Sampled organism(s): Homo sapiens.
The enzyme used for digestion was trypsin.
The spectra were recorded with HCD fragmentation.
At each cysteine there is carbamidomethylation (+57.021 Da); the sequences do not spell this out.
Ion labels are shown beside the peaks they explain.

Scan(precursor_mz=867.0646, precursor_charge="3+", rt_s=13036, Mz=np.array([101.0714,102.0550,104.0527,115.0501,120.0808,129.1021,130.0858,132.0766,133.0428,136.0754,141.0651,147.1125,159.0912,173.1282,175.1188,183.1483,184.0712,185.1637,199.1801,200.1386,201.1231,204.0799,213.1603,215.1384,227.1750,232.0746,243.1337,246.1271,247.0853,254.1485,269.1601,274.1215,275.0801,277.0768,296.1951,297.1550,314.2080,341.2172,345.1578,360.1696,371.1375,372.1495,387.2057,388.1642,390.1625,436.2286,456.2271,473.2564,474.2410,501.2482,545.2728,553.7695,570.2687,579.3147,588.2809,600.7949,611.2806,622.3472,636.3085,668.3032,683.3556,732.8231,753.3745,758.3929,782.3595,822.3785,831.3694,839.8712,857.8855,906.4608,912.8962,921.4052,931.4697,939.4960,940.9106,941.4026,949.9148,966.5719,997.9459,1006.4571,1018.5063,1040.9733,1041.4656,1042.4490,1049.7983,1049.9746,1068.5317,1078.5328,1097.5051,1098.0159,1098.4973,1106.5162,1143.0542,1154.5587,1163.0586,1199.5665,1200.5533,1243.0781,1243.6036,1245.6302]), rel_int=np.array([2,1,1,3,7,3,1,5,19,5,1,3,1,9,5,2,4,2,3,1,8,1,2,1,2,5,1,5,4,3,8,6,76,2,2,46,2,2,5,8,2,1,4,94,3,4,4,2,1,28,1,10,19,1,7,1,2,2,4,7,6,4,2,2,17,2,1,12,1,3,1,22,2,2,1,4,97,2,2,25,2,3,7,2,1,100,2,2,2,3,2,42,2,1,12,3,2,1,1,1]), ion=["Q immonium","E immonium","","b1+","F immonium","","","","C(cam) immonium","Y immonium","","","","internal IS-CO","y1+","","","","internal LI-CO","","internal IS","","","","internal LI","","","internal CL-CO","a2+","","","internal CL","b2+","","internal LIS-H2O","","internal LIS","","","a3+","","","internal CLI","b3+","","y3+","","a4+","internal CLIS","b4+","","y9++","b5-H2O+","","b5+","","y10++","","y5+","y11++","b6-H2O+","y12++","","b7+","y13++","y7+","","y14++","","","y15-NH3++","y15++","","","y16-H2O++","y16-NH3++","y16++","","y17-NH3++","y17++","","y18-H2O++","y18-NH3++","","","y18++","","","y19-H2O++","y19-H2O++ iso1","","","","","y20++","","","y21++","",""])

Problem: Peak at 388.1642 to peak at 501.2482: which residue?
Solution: Delta = 113.0840; match: leucine or isoleucine (L/I) (residue mass 113.0841).

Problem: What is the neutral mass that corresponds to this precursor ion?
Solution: 2598.172 Da, found by subtracting 1.00728 from the m/z and multiplying the difference by 3.

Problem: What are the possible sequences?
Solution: [+43.0058]-ACLISLGYDVENDRQGEAEFNR [almost certain]

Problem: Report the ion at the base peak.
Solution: m/z 1049.9746 is labelled y18++, which refers to the last 18 residues (SLGYDVENDRQGEAEFNR), charge 2+.

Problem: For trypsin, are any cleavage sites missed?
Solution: Missed sites: 1, after R14.

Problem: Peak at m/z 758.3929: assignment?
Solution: The peak at m/z 758.3929 is b7+: the first 7 residues (ACLISLG), charge 1+.

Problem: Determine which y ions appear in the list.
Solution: y1, y3, y5, y7, y9, y10, y11, y12, y13, y14, y15, y16, y17, y18, y20 and y21.